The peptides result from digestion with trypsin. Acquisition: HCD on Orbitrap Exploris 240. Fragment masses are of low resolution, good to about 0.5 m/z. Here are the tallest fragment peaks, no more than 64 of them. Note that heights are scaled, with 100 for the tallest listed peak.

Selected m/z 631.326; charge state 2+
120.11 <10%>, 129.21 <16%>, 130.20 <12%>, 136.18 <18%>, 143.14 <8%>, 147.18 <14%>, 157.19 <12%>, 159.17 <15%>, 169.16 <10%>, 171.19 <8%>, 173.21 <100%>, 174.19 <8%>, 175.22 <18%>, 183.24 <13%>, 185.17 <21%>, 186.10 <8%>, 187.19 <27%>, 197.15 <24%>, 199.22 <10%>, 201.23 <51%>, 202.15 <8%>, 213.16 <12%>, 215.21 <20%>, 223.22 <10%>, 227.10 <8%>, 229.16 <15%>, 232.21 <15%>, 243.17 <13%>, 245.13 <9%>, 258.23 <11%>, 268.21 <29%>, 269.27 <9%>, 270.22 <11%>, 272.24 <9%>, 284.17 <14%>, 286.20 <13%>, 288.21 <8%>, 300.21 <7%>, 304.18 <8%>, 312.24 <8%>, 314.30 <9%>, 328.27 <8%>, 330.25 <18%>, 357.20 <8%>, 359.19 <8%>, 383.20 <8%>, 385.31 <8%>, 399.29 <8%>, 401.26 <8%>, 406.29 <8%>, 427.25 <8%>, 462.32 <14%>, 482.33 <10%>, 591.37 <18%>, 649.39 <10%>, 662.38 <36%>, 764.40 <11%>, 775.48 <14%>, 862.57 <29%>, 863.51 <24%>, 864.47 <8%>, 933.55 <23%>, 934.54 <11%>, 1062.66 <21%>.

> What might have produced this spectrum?
LTALVDNEMQK (confidence 99%)

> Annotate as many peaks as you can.
m/z 268.21: b3-18
m/z 187.19: a2
m/z 197.15: b2-18
m/z 215.21: b2
m/z 129.21: y1-18
m/z 147.18: y1
m/z 286.20: b3
m/z 258.23: a3 or y2-17
m/z 764.40: y6
m/z 649.39: y5
m/z 399.29: b4
m/z 406.29: y3